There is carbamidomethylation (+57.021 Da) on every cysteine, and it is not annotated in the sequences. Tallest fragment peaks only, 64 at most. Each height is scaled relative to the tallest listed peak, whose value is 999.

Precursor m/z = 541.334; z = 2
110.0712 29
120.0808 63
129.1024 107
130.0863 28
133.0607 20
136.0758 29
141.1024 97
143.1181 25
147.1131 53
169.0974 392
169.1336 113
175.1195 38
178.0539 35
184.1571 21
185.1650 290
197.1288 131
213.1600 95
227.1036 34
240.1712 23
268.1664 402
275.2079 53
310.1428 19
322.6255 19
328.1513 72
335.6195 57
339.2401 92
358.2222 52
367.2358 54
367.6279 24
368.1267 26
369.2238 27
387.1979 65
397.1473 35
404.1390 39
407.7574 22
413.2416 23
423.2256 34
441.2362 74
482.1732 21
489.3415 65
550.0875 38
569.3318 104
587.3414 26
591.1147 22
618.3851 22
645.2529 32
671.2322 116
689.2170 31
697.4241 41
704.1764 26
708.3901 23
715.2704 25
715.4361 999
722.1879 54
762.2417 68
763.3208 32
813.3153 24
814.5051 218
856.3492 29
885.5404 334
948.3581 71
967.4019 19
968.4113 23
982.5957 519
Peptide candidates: {"VPAVPETLKK": "near certain"}
Intensity explained: 71% | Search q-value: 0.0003 | Protein match: Large ribosomal subunit protein uL30 (Rpl7, P14148) | Residues: 33-42 | Protein's organism: Mus musculus | Order not shown by the fragments: T7-L8
Fragment annotation:
* 129.1024 = y1-H2O+
* 130.0863 = y1-NH3+
* 141.1024 = int(PA-CO)
* 147.1131 = y1+
* 169.0974 = int(PA)
* 169.1336 = a2+
* 197.1288 = b2+
* 227.1036 = int(PE)
* 240.1712 = a3+
* 268.1664 = b3+
* 275.2079 = y2+
* 310.1428 = int(PET-H2O)
* 328.1513 = int(PET)
* 339.2401 = a4+
* 358.2222 = y6++
* 367.2358 = b4+
* 407.7574 = y7++
* 441.2362 = int(PETL)
* 489.3415 = y4+
* 569.3318 = int(PETLK)
* 618.3851 = y5+
* 697.4241 = y6-H2O+
* 715.4361 = y6+
* 814.5051 = y7+
* 885.5404 = y8+
* 982.5957 = y9+

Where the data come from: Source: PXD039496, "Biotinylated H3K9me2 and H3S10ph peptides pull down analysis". The sample comes from Mus musculus. Conditions of this sample: strain: EGFP-SSC cell line; material: spermatogonial stem cell lysate; treatment: H3S10ph peptide bait; time: 48 h differentiation co-culture; extract: biotin-streptavidin peptide pull-down, on-bead digest. For digestion, trypsin was used. These spectra were measured on Orbitrap Fusion Lumos. The software merged each recognised isotope cluster into one peak at charge 1.